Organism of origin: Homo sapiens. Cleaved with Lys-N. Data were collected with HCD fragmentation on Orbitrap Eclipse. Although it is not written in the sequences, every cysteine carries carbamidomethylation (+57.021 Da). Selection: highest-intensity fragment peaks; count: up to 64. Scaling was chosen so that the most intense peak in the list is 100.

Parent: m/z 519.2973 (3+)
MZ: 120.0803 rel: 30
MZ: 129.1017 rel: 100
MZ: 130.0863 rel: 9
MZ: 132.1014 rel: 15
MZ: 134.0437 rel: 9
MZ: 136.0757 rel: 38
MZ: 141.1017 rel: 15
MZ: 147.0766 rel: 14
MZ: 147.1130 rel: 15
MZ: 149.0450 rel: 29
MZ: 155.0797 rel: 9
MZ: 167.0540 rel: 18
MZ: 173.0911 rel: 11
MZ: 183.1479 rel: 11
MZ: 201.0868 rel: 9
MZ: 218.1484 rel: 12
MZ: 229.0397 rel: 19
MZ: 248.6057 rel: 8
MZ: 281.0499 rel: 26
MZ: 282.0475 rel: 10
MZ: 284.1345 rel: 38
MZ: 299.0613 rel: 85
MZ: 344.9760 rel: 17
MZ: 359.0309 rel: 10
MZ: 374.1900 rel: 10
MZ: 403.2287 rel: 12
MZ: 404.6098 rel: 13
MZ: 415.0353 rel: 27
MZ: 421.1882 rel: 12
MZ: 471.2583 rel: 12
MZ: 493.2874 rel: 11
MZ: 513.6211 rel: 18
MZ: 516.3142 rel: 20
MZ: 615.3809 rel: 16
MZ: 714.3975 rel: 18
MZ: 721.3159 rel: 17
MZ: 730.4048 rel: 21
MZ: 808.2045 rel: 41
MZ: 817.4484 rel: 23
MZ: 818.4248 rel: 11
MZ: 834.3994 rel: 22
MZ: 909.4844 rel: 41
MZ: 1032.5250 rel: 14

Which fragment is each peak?
y1-H2O (129.1017) | y8 (817.4484) | y7 (730.4048) | y5 (516.3142) | prec-NH3(3+) (513.6211) | y14(2+) (714.3975) | y6 (615.3809) | y1 (147.1130) | y10 (1032.5250) | y4 (403.2287) | y2 (218.1484) | b9(2+) (471.2583) | y1-NH3 (130.0863)

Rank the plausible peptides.
KGPLKNTSDVINAAK (secure)

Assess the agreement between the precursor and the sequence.
theoretical_mz=519.2983; error=-1.9 ppm.